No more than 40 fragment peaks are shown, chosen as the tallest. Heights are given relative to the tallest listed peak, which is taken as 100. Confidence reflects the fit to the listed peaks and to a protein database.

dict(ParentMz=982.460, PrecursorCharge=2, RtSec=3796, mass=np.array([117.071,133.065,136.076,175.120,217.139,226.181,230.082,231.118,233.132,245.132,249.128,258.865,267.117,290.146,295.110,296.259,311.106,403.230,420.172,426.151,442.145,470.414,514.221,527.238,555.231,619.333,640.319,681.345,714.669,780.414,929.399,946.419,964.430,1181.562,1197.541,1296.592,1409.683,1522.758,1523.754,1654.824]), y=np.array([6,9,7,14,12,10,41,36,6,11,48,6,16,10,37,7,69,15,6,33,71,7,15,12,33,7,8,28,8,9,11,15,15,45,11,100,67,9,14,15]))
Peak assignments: y1 +R = 175.120, y2 +D = 290.146, y3 +I = 403.230, y5 +FM = 681.345, y6 +V = 780.414, y10 = 1181.562, y11 +D = 1296.592, y12 +I = 1409.683, y13 +L = 1522.758, b2 +YM(ox) = 311.106, b3 +M = 442.145, b4 +L = 555.231, a4 = 527.238, int ML-CO = 217.139, int ML = 245.132, imm(Y) = 136.076, y13 M+1 = 1523.754
Rank 1: YM(ox)MLIDGTNEVFMIDR
Reliability: low
Close rivals: YMM(ox)LIDGTNEVFMIDR [low]
Localization is not certain.
Protein match: mRNA-capping enzyme (RNGTT, O60942)

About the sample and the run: Taxon: Homo sapiens. Cleavage enzyme: trypsin. Acquired with HCD fragmentation.